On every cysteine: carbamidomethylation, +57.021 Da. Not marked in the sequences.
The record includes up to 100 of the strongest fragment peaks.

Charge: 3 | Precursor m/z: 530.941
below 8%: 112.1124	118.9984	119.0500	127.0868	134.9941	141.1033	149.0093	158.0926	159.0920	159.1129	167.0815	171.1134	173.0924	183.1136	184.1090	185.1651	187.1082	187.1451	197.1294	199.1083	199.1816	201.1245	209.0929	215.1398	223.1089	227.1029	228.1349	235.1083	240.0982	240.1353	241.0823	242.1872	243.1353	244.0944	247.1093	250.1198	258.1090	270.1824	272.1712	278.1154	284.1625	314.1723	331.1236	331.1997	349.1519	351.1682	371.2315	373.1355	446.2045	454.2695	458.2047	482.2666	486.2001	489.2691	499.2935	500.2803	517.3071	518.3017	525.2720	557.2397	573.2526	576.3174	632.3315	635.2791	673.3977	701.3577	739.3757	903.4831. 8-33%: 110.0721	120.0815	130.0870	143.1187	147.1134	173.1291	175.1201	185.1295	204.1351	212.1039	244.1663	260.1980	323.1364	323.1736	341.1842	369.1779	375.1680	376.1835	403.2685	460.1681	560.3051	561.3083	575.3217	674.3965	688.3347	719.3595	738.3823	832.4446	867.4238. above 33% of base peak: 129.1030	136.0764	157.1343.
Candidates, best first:
1. AIEPNYALSDQEIK (0.99)
PTMs: none
Formula: C70H111N17O25
Theoretical neutral mass: 1589.7937 Da
Intensity explained: 44%
Cleavages seen: 9 of 13
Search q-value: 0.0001
From protein: Hypothetical (Tetraheme) protein (KSMBR1_1463, Q1PZE9)
Observed mass: 1589.801 Da
Residues whose order the peaks leave open: A1-I2, P4-N5, D10-E12
Marked peaks: 147.1134 -> y1; 260.1980 -> y2; 632.3315 -> y5; 719.3595 -> y6; 832.4446 -> y7; 903.4831 -> y8; 185.1295 -> b2; 314.1723 -> b3; 525.2720 -> b5; 688.3347 -> b6; 129.1030 -> y1-H2O; 130.0870 -> y1-NH3; 242.1872 -> y2-H2O; 371.2315 -> y3-H2O; 499.2935 -> y4-H2O; 701.3577 -> y6-H2O; 157.1343 -> a2; 349.1519 -> int. NYA; 373.1355 -> int. DQE; 375.1680 -> int. PNY; 446.2045 -> int. PNYA; 460.1681 -> int. SDQE; 136.0764 -> Y immonium

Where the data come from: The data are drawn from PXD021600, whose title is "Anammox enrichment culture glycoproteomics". The study covers Candidatus Kuenenia stuttgartensis and Candidatus Brocadia sapporoensis. Sample conditions: material: enrichment culture biomass. Protease: trypsin. Note that the data were acquired on Q Exactive with HCD fragmentation.